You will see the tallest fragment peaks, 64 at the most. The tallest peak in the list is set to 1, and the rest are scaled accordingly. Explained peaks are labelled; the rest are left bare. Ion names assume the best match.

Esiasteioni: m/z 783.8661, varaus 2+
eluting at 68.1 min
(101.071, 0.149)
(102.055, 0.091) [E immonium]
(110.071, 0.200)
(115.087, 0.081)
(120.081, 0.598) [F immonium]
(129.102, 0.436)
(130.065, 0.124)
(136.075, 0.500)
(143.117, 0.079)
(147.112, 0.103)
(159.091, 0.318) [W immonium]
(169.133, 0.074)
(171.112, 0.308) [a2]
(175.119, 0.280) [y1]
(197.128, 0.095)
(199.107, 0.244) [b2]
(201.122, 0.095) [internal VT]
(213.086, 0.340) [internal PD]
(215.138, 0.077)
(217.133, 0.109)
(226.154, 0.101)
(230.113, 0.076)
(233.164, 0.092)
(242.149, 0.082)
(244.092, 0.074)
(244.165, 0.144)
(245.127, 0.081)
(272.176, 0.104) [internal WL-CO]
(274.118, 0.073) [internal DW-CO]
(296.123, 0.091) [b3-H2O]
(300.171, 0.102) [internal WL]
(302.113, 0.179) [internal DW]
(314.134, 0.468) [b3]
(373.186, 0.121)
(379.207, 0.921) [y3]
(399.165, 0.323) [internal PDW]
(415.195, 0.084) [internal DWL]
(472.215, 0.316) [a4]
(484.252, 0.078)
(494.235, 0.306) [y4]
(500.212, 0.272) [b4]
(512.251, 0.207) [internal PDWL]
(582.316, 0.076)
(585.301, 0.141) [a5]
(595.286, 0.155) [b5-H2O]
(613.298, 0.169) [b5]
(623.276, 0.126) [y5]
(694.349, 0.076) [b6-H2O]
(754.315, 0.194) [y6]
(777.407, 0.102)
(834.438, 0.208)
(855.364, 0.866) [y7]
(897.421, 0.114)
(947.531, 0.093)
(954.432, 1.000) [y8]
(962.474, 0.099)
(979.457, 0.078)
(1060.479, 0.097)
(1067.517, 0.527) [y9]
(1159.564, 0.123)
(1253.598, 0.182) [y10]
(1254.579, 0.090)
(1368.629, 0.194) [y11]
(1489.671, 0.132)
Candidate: TPDWLVTMEN(deam)GFR
Reliability: 99%
Molecular formula: C70H103N17O22S
Mass error: -0.5 ppm
Protein: Protein FAM170A (FAM170A, A1A519)
Organism: Homo sapiens

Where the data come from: The biological material was derived from Homo sapiens. Digestion of the proteins employed trypsin. The data were collected using HCD fragmentation.